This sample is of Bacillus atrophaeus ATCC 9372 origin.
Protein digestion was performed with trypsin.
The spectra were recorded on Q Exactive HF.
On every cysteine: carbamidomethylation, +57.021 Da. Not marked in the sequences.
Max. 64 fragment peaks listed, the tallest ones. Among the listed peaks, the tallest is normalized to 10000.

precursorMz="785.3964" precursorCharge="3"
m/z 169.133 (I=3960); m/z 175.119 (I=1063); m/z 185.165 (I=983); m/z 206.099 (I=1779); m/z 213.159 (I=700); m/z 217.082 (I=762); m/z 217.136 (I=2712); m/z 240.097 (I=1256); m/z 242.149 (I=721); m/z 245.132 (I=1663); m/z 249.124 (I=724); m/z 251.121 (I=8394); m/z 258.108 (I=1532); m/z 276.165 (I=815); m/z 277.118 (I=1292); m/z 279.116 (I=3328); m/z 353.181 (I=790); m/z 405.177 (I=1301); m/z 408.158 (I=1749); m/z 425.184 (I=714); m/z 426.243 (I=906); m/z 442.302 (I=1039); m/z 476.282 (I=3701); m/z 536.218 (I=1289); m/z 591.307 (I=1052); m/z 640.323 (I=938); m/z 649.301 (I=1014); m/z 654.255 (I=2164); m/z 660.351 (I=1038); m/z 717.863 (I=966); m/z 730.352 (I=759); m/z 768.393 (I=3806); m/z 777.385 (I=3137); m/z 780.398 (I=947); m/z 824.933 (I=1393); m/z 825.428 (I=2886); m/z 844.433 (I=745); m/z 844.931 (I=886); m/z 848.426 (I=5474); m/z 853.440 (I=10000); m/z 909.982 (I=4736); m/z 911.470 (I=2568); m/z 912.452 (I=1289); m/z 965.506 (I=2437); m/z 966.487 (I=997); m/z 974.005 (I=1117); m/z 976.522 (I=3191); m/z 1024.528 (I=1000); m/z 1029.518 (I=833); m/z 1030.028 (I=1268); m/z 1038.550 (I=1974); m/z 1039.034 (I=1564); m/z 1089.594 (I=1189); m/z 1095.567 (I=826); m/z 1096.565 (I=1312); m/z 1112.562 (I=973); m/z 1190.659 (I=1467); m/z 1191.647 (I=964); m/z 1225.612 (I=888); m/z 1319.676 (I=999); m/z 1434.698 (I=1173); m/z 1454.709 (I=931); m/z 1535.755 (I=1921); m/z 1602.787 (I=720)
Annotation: y_1 at 175.119, y_2 at 276.165, y_4 at 476.282, y_5 at 591.307, y_6 at 777.385, y_7 at 848.426, y_8 at 976.522, y_9 at 1089.594, y_10 at 1190.659, y_11 at 1319.676, y_11^2 at 660.351, y_12 at 1434.698, y_12^2 at 717.863, y_13 at 1535.755, y_13^2 at 768.393, y_14^2 at 824.933, y_15^2 at 853.440, y_16^2 at 909.982, y_17^2 at 974.005, y_18^2 at 1038.550, b_2 at 279.116, b_3 at 408.158, b_4 at 536.218, b_5 at 649.301, y_15-H2O^2 at 844.433, y_15-NH3^2 at 844.931, y_17-NH3^2 at 965.506, y_18-H2O^2 at 1029.518, y_18-NH3^2 at 1030.028, b_14-H2O^2 at 780.398, a_2 at 251.121, int TD at 217.082, int EQ-H2O at 240.097, int QL at 242.149, int FE-CO at 249.124, int EQ at 258.108, int FE at 277.118, int FEQ at 405.177
Shortlist:
* MFEQLGITDETLKAWDSITR [high, 99%]
Mods: none
Chemical formula: C104H164N26O34S
Theoretical neutral mass: 2353.1624 Da
Error: +2.1 ppm
Intensity explained: 69%
Backbone bonds with an ion: 17 of 19
Observed mass: 2353.167 Da
Stretches of unproven order: M1-F2, S17-I18